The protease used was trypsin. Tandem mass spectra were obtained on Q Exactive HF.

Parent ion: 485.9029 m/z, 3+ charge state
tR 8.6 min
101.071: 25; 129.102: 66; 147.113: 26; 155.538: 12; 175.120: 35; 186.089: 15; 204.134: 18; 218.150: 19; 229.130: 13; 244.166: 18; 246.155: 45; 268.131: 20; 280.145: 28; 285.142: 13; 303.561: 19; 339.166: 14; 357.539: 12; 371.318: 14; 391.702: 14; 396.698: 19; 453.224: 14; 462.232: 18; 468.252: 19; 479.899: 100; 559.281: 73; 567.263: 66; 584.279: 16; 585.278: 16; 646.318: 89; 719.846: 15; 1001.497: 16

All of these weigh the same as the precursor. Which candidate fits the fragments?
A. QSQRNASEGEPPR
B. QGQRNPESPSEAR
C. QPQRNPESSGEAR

B
Matched ions (b and y): 1 for A, 8 for B and 2 for C.

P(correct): 99%
Assignments:
175.120  y1
246.155  y2
462.232  y4
559.281  y5
280.145  y5++
646.318  y6
186.089  b2
584.279  b5
229.130  y2-NH3
453.224  b4-NH3
567.263  b5-NH3
396.698  b7-H2O++
101.071  a1
479.899  p-H2O+++